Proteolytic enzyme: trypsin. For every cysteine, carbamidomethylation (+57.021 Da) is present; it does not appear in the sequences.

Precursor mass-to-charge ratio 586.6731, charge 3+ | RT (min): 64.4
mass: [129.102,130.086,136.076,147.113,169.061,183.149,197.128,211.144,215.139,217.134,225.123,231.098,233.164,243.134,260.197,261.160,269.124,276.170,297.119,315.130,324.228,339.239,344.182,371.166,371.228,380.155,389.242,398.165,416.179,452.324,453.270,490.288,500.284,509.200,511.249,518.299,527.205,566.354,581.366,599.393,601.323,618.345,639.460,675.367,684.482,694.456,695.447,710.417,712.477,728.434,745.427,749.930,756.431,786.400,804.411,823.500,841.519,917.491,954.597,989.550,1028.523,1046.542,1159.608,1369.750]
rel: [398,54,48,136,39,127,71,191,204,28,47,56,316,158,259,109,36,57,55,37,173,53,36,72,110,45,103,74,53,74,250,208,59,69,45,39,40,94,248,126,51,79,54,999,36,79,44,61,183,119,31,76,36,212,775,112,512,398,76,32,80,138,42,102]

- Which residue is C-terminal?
  Lysine [K].

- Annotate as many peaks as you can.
  675.367 -> y(6)+, 804.411 -> y(7)+, 841.519 -> b(7)+, 917.491 -> y(8)+, 129.102 -> y(1)-H2O+, 233.164 -> a(2)+, 260.197 -> y(2)+, 453.270 -> internal PLLE, 786.400 -> y(7)-H2O+, 490.288 -> y(4)+, 215.139 -> internal LE-CO, 211.144 -> internal PL, 712.477 -> b(6)+, 324.228 -> internal PLL, 243.134 -> internal LE, 1046.542 -> y(9)+, 147.113 -> y(1)+, 183.149 -> internal PL-CO, 599.393 -> b(5)+, 823.500 -> b(7)-H2O+, 371.228 -> y(3)-H2O+, 261.160 -> b(2)+, 389.242 -> y(3)+, 566.354 -> internal PLLEL, 1028.523 -> y(9)-H2O+, 618.345 -> y(5)+, 954.597 -> b(8)+, 452.324 -> internal KPLL, 276.170 -> internal FK, 231.098 -> internal TE, 297.119 -> internal EGQ-H2O, 130.086 -> y(1)-NH3+, 416.179 -> internal EGQT, 339.239 -> internal KPL, 601.323 -> y(5)-NH3+, 225.123 -> internal LE-H2O, 695.447 -> b(6)-NH3+, 1159.608 -> y(10)+, 315.130 -> internal EGQ, 344.182 -> internal TEL, 684.482 -> a(6)+

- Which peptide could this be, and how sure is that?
  - LFKPLLELEGQTELK 0.99

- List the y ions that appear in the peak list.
  y1, y2, y3, y4, y5, y6, y7, y8, y9 and y10.

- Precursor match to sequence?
  The calculated m/z is 586.6731, so the error is 0.0 ppm.

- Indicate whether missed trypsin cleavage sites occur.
  No missed sites.